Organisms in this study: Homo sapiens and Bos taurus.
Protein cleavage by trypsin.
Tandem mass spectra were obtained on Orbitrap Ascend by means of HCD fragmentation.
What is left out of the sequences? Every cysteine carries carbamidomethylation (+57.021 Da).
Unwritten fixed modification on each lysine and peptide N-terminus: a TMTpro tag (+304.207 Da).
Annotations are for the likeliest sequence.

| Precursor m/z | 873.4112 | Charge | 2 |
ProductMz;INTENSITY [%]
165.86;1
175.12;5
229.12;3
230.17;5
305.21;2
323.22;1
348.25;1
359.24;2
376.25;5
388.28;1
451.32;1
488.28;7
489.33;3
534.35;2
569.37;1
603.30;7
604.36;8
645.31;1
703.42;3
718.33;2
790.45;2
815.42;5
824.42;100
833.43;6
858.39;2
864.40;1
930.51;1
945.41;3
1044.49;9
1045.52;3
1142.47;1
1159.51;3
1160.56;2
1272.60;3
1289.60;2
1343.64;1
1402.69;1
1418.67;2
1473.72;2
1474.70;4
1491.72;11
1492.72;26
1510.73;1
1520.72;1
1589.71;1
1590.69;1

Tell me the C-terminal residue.
The residue is arginine (R).

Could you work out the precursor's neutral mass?
1744.808 Da, from (m/z − 1.00728) × 2.

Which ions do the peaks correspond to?
175.12 -> y1 +R, 359.24 -> y3 +IA, 488.28 -> y4 +E, 603.30 -> y5 +D, 718.33 -> y6 +D, 1142.47 -> y10, 376.25 -> b1 +A, 489.33 -> b2 +L, 604.36 -> b3 +D, 703.42 -> b4 +V, 790.45 -> b5 +S, 858.39 -> y8-H3PO4, 945.41 -> y9-H3PO4, 1044.49 -> y10-H3PO4, 1159.51 -> y11-H3PO4, 1272.60 -> y12-H3PO4, 930.51 -> b7-H3PO4, 1160.56 -> b9-H3PO4, 1289.60 -> b10-H3PO4, 1402.69 -> b11-H3PO4, 1473.72 -> b12-H3PO4, 348.25 -> a1, 824.42 -> parent-H3PO4 2+, 864.40 -> parent-H2O 2+, 229.12 -> internal-LD, 305.21 -> intact tag

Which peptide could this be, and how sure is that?
- ALDVSAS(ph)DDEIAR (confident)

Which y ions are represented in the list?
y1, y3, y4, y5, y6 and y10.

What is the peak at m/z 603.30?
m/z 603.30 is labelled y5, which refers to the last 5 residues (DEIAR), charge 1+.

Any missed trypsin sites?
The peptide contains none.